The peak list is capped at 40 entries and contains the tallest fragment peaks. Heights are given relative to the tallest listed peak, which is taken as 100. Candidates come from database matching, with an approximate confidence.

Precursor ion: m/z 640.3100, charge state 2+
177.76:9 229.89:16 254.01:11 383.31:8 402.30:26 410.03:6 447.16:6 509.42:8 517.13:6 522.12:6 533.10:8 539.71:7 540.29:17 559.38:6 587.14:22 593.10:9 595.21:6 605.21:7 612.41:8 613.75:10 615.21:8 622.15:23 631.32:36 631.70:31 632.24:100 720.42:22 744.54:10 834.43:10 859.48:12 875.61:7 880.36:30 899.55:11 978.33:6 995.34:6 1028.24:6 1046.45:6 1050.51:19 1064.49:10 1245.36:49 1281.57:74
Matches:
1. TQSEIQADMTR [98%]
Molecular formula: C50H86N16O21S
Precursor mass error: +14.1 ppm
Matched intensity: 30%
Bonds covered: 5 of 10
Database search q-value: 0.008
Protein match: Concanavalin A-like lectin/glucanases domain-containing protein (dnm_052550, A0A975GPV4)
Organism: Desulfonema magnum
Precursor neutral mass: 1278.605 Da
Order not shown by the fragments: T1-Q2, S3-E4, D8-R11
Fragment ions:
m/z 229.89: b2
m/z 522.12: y4
m/z 559.38: b5
m/z 593.10: y5
m/z 631.32: precursor-H2O 2+
m/z 632.24: precursor-NH3 2+
m/z 834.43: y7
m/z 1050.51: y9

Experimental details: Origin (species): Desulfonema magnum str. Montpellier. Experimental condition: material: cells; medium: malate; extract: whole-cell lysate, in-solution tryptic digest (shotgun). The peptides come from proteins digested with trypsin. The instrument in this experiment was Bruker Daltonics amaZon series. Fragment m/z values are accurate only to about 0.5.